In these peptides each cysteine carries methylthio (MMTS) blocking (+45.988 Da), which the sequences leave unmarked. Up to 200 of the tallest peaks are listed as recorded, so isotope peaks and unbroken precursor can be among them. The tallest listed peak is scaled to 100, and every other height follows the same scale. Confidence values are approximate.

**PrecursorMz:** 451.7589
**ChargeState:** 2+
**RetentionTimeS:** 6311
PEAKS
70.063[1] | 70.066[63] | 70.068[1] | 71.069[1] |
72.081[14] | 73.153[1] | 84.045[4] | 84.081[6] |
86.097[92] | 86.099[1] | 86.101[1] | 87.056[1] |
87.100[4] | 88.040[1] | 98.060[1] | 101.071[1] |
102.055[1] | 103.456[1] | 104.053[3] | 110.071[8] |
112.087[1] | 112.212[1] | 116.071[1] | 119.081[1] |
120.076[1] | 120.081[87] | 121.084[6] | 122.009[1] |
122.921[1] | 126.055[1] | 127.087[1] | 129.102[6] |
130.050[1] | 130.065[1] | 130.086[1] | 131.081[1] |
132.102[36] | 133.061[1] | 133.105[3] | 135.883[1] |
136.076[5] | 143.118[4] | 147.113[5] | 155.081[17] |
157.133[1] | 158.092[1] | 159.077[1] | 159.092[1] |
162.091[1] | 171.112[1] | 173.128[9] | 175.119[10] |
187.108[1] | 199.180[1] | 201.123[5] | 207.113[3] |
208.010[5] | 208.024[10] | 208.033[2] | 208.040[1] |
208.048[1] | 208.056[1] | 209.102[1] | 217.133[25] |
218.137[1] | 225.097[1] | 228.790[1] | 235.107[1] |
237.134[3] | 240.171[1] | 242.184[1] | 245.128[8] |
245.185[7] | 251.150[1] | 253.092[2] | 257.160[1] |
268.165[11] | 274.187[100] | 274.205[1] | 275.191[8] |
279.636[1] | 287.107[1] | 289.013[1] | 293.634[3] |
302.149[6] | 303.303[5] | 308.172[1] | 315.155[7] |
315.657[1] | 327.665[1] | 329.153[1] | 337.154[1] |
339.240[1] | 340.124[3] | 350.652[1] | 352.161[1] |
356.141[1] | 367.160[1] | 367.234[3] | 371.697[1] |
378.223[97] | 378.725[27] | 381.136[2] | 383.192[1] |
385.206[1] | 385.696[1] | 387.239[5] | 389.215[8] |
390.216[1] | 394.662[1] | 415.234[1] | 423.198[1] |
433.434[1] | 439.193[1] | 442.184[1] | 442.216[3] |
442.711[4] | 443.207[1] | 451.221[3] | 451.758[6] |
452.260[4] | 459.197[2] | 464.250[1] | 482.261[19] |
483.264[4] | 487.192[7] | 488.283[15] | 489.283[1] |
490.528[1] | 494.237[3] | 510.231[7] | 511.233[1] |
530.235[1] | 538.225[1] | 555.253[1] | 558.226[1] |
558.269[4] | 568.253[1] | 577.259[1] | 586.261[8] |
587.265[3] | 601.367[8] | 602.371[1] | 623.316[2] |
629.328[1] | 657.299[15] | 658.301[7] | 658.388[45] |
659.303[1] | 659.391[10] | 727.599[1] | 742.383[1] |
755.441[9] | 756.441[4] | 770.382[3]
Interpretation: FPGLVDVR, confident
Modifications: none | Theoretical neutral mass: 901.5022 Da | Explained intensity: 72% | Bond coverage: 7 of 7 | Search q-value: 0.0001 | Protein's organism: Mus musculus | Order not fixed by the main ion series: none
Peaks accounted for:
70.066  P immonium
71.069  P immonium isotope
72.081  V immonium
86.097  L/I immonium
88.040  D immonium
112.087  R-NH3 immonium
120.081  F immonium
121.084  F immonium isotope
127.087  PG-CO internal
143.118  GL-CO internal
155.081  PG internal
158.092  y(1)-NH3
171.112  GL internal
175.119  y(1)
217.133  a(2)
218.137  a(2) isotope
245.128  b(2)
257.160  y(2)-NH3
268.165  PGL internal
274.187  y(2)
275.191  y(2) isotope
302.149  b(3)
367.234  PGLV internal
378.223  y(7)++
378.725  y(7)++ isotope
385.206  GLVD internal
387.239  a(4)
389.215  y(3)
390.216  y(3) isotope
415.234  b(4)
451.758  parent++
452.260  parent++ isotope
482.261  PGLVD internal
483.264  PGLVD internal isotope
488.283  y(4)
489.283  y(4) isotope
601.367  y(5)
602.371  y(5) isotope
629.328  b(6)
658.388  y(6)
659.391  y(6) isotope
755.441  y(7)
756.441  y(7) isotope

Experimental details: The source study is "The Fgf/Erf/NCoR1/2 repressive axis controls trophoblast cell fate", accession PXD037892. Sample species: Mus musculus. Conditions of this sample: strain: TSGFP trophoblast stem cell line; material: trophoblast stem cells; genotype: Tbl1x-3xFlag overexpression; treatment: PD0325901; dose: 3 µM; extract: anti-FLAG co-immunoprecipitation of nuclear extract, on-bead digest; method: Q Exactive HF. Digestion enzyme: trypsin. Fragmentation: HCD.